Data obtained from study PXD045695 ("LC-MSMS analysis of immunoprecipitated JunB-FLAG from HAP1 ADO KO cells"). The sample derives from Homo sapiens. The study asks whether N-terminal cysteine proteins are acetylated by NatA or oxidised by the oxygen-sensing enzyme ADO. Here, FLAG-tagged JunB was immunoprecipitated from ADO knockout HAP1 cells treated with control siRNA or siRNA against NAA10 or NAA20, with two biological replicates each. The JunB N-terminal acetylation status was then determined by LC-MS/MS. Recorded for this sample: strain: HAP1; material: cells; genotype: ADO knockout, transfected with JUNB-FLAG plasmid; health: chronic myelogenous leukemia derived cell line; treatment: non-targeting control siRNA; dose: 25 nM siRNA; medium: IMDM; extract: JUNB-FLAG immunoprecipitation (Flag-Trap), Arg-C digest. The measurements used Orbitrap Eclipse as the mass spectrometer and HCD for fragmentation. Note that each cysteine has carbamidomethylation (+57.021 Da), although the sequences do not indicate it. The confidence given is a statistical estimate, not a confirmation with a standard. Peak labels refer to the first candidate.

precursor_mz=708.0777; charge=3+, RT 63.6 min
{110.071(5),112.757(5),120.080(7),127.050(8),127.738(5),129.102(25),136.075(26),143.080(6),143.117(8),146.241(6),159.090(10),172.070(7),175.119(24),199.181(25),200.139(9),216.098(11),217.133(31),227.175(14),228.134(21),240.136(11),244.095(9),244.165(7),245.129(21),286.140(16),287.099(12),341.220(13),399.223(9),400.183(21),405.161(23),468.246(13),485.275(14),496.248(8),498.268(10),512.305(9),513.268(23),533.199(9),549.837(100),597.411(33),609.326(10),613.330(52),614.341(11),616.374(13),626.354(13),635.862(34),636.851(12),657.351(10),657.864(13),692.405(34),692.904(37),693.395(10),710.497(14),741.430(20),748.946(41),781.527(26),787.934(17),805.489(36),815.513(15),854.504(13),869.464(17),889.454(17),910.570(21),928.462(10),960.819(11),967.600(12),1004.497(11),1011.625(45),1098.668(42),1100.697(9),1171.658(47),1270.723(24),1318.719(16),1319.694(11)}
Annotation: y10++ at 549.837, y10 at 1098.668, y14++ at 748.946, y13++ isotope at 692.904, y15++ at 805.489, y13++ at 692.405, y12++ at 635.862, y1 at 175.119, y12 at 1270.723, b5 at 513.268, b4 at 400.183, b3 at 286.140, y7 at 815.513, a5 at 485.275, y5 at 616.374, b6 at 626.354, int(INI) at 341.220, b6-NH3 at 609.326, int(LIGD) at 399.223
ID: GDINILLIGDPSVAKSQLLR (0.99)
Modifications: none
Elemental formula: C94H164N26O29
Precursor mass error: -2.1 ppm
Bonds covered: 10 of 19
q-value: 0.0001
Precursor neutral mass: 2121.211 Da